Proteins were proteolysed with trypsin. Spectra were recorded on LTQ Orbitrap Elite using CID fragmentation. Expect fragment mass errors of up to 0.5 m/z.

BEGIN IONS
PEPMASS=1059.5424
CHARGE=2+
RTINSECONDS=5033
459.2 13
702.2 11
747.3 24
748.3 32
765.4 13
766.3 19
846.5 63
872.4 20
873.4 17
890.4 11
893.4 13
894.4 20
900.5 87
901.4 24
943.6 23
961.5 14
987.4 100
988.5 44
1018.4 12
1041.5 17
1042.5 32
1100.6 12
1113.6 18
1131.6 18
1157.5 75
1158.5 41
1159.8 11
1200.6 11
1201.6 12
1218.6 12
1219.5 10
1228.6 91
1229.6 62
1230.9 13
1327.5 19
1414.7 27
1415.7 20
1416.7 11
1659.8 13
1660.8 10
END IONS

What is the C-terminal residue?
K = lysine.

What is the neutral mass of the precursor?
2117.070 Da. Working: subtract the proton mass 1.00728 from the m/z, then multiply by 2.

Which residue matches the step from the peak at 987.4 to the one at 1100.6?
The step is 113.2; leucine or isoleucine (L/I) has residue mass 113.1 and matches it.

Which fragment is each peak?
y_9	987.4
y_12	1228.6
y_8	900.5
y_11	1157.5
y_12 isotope	1229.6
y_9 isotope	988.5
y_11 isotope	1158.5
y_14	1414.7
y_8 isotope	901.4
b_9-H2O	943.6
b_8-H2O	872.4
y_14 isotope	1415.7
y_13	1327.5
b_11	1131.6
b_11-H2O	1113.6
b_9	961.5
y_4	459.2
y_17²⁺	893.4
b_16	1659.8
b_12-NH3	1201.6
b_10	1018.4
y_10	1100.6
b_12	1218.6
y_6	702.2
b_12-H2O	1200.6
b_14	1416.7
b_8	890.4
b_12 isotope	1219.5
b_16 isotope	1660.8

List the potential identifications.
YGIEQLSVAGLSPTNEPSQK (prob. 0.99)

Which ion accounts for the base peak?
The m/z 987.4 peak is y_9, meaning the last 9 residues (SPTNEPSQK), charge 1+.

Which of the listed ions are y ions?
y4, y6, y8, y9, y10, y11, y12, y13, y14 and y17.

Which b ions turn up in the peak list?
b8, b9, b10, b11, b12, b14 and b16.